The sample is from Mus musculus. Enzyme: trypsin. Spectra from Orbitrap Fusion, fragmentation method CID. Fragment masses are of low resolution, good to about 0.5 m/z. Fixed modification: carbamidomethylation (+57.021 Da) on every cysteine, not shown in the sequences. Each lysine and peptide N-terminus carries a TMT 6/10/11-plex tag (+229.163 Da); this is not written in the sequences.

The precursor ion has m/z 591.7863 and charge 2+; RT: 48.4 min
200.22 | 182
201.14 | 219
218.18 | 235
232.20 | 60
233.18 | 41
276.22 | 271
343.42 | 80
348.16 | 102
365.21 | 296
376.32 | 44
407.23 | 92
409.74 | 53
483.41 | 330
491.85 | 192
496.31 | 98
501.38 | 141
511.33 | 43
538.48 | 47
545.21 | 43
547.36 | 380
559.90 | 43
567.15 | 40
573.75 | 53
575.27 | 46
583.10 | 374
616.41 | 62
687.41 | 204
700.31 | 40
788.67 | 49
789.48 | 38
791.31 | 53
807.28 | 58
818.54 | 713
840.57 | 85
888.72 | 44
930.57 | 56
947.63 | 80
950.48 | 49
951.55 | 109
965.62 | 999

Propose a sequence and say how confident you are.
ISADAMM[Oxidation]QA (99%)

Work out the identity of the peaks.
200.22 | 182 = y2-H2O
201.14 | 219 = y2-NH3
218.18 | 235 = y2
232.20 | 60 = none
233.18 | 41 = none
276.22 | 271 = none
343.42 | 80 = b1
348.16 | 102 = y3-NH3
365.21 | 296 = y3
376.32 | 44 = none
407.23 | 92 = none
409.74 | 53 = none
483.41 | 330 = b3-H2O
491.85 | 192 = none
496.31 | 98 = y4
501.38 | 141 = b3
511.33 | 43 = none
538.48 | 47 = none
545.21 | 43 = none
547.36 | 380 = none
559.90 | 43 = none
567.15 | 40 = none
573.75 | 53 = none
575.27 | 46 = none
583.10 | 374 = prec-H2O^2
616.41 | 62 = b4
687.41 | 204 = b5
700.31 | 40 = none
788.67 | 49 = none
789.48 | 38 = none
791.31 | 53 = none
807.28 | 58 = none
818.54 | 713 = b6
840.57 | 85 = y8
888.72 | 44 = none
930.57 | 56 = none
947.63 | 80 = b7-H2O
950.48 | 49 = none
951.55 | 109 = none
965.62 | 999 = b7

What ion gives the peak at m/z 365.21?
The m/z 365.21 peak is y3, meaning the last 3 residues (MQA), charge 1+.